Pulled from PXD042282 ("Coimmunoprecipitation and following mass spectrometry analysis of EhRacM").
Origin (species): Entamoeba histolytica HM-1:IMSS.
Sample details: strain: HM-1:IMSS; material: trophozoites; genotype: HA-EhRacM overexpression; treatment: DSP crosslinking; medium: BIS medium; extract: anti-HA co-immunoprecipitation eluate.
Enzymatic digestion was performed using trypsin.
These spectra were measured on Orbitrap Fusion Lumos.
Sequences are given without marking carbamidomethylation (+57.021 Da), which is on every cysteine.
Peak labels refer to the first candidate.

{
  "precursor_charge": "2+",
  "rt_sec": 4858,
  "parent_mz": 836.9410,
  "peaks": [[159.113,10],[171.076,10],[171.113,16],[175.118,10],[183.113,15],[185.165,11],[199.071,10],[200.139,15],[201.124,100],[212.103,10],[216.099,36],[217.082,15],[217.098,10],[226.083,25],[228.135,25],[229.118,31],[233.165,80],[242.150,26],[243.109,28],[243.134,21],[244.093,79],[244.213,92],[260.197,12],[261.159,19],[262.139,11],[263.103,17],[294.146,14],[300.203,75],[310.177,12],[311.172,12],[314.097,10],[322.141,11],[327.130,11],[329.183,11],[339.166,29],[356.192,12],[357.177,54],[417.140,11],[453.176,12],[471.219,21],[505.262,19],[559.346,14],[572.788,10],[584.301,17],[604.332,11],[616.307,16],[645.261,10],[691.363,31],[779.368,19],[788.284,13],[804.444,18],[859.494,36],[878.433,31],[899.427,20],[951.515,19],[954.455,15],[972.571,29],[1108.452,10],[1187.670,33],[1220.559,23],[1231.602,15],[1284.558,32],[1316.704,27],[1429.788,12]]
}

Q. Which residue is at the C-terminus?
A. K, that is, lysine.

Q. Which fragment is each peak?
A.
mz,ion
216.10,a2
226.08,b2-H2O
244.09,b2
260.20,y2
329.18,a3
339.17,b3-H2O
356.19,int. QIN
357.18,b3
559.35,y5
859.49,y8
972.57,y9
1187.67,y11
1316.70,y12
1429.79,y13

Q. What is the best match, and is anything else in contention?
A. NELESQINSVADLIK (almost certain)

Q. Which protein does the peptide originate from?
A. Uncharacterized protein (EHI_083620, C4M946), residues 1491 to 1505.

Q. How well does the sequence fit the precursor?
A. The calculated value is m/z 836.9412, and the resulting error is -0.3 ppm.